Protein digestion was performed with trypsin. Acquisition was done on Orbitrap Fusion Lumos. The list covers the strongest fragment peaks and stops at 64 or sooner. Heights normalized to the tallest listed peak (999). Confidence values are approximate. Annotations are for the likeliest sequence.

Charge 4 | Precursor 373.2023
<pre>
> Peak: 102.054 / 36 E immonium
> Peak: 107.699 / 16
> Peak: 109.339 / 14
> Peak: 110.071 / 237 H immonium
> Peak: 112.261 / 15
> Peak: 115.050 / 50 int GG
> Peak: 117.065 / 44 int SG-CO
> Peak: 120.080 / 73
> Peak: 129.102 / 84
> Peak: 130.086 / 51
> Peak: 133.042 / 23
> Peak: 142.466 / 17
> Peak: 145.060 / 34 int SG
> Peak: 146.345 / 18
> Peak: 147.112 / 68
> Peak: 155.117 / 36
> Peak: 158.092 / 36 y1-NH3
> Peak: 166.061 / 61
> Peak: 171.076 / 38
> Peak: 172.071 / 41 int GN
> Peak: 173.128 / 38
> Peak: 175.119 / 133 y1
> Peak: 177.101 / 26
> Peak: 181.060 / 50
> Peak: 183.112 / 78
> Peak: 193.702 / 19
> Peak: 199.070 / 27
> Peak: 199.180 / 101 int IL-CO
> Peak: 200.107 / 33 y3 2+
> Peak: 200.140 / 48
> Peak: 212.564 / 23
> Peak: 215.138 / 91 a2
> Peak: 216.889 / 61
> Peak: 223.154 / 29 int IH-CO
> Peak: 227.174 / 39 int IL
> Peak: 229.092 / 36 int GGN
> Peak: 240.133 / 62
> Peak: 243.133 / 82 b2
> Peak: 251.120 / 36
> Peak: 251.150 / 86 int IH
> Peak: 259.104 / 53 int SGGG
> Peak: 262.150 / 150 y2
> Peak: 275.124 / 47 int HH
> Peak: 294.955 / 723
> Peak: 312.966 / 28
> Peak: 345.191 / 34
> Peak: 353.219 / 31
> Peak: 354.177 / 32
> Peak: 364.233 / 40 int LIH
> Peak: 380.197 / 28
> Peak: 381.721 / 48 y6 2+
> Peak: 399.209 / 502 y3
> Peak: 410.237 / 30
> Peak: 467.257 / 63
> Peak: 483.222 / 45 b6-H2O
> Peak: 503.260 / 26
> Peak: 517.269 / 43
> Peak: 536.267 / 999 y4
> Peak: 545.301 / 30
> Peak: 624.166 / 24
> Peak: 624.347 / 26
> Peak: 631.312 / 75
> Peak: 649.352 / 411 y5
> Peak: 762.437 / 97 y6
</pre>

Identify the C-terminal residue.
Arginine [R].

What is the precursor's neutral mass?
By the relation M = (m/z − 1.00728) × 4, M is 1488.780 Da.

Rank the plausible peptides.
IESGGGNILIHHSR (0.99)

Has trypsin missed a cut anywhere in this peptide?
None.